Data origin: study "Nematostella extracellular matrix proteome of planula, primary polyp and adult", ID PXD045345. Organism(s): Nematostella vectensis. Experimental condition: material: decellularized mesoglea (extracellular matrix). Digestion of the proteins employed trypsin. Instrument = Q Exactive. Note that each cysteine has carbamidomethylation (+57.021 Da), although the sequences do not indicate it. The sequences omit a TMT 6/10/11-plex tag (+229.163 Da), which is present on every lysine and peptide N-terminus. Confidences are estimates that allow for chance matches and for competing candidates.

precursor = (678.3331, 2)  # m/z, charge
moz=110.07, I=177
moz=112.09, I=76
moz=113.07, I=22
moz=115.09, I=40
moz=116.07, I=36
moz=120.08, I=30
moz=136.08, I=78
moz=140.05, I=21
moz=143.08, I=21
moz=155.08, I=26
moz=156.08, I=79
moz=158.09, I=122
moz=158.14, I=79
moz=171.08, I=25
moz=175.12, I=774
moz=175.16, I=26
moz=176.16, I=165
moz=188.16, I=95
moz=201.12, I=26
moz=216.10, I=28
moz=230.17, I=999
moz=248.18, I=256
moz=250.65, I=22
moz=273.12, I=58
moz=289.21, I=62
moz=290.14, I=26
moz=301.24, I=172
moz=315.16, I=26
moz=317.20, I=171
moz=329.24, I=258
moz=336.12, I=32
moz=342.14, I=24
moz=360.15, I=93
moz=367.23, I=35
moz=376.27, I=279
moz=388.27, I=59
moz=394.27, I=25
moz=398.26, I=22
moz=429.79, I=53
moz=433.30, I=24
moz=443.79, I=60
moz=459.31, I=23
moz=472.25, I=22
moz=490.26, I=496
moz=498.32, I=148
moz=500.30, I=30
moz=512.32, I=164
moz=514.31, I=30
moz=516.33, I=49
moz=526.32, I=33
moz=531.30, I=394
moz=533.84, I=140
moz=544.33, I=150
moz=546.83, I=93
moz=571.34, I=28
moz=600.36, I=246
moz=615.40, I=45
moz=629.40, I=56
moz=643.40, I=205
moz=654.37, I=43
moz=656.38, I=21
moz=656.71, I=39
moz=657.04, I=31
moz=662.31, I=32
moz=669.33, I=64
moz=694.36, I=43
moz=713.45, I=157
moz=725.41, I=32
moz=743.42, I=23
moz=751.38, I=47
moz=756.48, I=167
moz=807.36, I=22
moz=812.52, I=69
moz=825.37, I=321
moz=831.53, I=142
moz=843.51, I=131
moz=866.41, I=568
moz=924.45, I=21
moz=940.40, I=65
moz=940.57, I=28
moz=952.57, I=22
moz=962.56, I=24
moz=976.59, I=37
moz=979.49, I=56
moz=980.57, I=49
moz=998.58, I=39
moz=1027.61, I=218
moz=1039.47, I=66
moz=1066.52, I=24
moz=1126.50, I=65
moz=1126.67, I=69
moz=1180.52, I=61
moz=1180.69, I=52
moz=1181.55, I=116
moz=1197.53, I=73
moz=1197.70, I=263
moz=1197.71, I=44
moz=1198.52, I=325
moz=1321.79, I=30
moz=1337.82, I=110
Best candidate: SVDYGDISDR (very strong)
Elemental formula: C54[13C]4H91N14[15N]O22
Mass error: -3.8 ppm
Intensity explained: 45%
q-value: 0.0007
Source protein: Polypeptide N-acetylgalactosaminyltransferase (NEMVEDRAFT_v1g138673, A7SZ28)
Position in protein: 330-339
Precursor neutral mass: 1354.652 Da
Order taken from the database: none
Marked peaks: 112.09 -> immonium R-NH3 | 136.08 -> immonium Y | 158.09 -> y1-NH3 | 175.12 -> y1 | 230.17 -> cleaved tag | 273.12 -> y2-NH3 | 289.21 -> a1 | 290.14 -> y2 | 317.20 -> b1 | 336.12 -> internal DYG | 360.15 -> y3-NH3 | 388.27 -> a2 | 398.26 -> b2-H2O | 472.25 -> y4-H2O | 490.26 -> y4 | 531.30 -> b3 | 662.31 -> y6 | 669.33 -> prec-H2O 2+ | 694.36 -> b4 | 751.38 -> b5 | 807.36 -> y7-H2O | 825.37 -> y7 | 866.41 -> b6 | 940.40 -> y8 | 979.49 -> b7 | 1039.47 -> y9 | 1066.52 -> b8 | 1181.55 -> b9